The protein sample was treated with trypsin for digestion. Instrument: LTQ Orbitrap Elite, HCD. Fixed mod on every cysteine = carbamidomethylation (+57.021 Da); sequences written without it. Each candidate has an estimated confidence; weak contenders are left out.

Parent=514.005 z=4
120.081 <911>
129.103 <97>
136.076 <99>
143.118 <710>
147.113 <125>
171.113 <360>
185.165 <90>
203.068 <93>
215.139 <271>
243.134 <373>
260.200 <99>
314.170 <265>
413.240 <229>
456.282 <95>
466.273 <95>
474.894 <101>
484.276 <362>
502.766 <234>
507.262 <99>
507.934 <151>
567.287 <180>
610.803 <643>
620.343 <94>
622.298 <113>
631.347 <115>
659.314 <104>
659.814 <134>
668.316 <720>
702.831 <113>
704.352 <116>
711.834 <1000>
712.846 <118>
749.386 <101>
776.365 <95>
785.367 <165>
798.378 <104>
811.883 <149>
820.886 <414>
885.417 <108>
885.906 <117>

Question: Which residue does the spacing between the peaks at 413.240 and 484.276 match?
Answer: gap=71.036; residue=alanine (A); residue mass=71.037

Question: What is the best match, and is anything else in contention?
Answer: AVLEAFSDSEDEDEKKLK
ID confidence: 99%

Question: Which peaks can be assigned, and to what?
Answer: 147.113 -> y(1) | 260.200 -> y(2) | 502.766 -> y(8) 2+ | 567.287 -> y(9) 2+ | 610.803 -> y(10) 2+ | 668.316 -> y(11) 2+ | 711.834 -> y(12) 2+ | 474.894 -> y(12) 3+ | 785.367 -> y(13) 2+ | 820.886 -> y(14) 2+ | 171.113 -> b(2) | 413.240 -> b(4) | 484.276 -> b(5) | 631.347 -> b(6) | 129.103 -> y(1)-H2O | 659.314 -> y(11)-H2O 2+ | 702.831 -> y(12)-H2O 2+ | 776.365 -> y(13)-H2O 2+ | 811.883 -> y(14)-H2O 2+ | 143.118 -> a(2) | 456.282 -> a(5) | 203.068 -> SD internal | 215.139 -> LE-CO internal | 243.134 -> LE internal | 314.170 -> LEA internal | 120.081 -> F immonium | 659.814 -> y(11)-H2O 2+ isotope

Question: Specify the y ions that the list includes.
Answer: y1, y2, y8, y9, y10, y11, y12, y13 and y14.